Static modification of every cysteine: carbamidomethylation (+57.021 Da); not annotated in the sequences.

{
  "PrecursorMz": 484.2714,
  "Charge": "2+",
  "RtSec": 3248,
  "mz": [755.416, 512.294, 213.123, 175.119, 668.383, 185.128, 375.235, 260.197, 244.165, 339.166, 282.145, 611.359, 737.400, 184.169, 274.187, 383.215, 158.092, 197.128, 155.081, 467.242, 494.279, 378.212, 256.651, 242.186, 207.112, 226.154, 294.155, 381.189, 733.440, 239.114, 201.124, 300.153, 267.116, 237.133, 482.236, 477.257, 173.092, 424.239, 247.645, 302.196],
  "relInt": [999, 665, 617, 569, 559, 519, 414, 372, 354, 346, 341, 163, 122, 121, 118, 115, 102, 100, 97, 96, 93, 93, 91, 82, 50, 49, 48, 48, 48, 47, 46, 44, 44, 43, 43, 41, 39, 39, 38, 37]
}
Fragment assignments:
158.092 → y1-17
175.119 → y1
185.128 → a2
201.124 → int IS
213.123 → b2
237.133 → int VH
239.114 → int HT
247.645 → y4-18^2+
256.651 → y4^2+
274.187 → y2
282.145 → b3-18
294.155 → int GVH
300.153 → b3
339.166 → b4-18
375.235 → y3
378.212 → y7^2+
381.189 → int SGVH
494.279 → y4-18
512.294 → y4
611.359 → y5
668.383 → y6
737.400 → y7-18
755.416 → y7
Proposed peptides: {"[Formyl]-AISGVHTVR": "fairly confident"}
Mods: formylation on the N-terminus; Elemental formula: C41H70N14O13; Calculated monoisotopic mass: 966.5247 Da; Precursor error: +3.7 ppm; Explained intensity: 78%; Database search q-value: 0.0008; Measured neutral mass: 966.528 Da

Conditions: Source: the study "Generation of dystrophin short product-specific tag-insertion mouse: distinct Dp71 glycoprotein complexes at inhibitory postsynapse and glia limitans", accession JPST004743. The material is from Mus musculus. The study built a mouse with a hemagglutinin (HA) tag inserted specifically into the short dystrophin product Dp71, to follow native Dp71 expression in the brain. Anti-HA pull-downs were used to find Dp71 binding partners in synaptic and glial complexes. The one run deposited comes from the tag-insertion (transgenic) mouse. Enzyme used for proteolysis: trypsin. Spectra were recorded on Q Exactive using HCD fragmentation.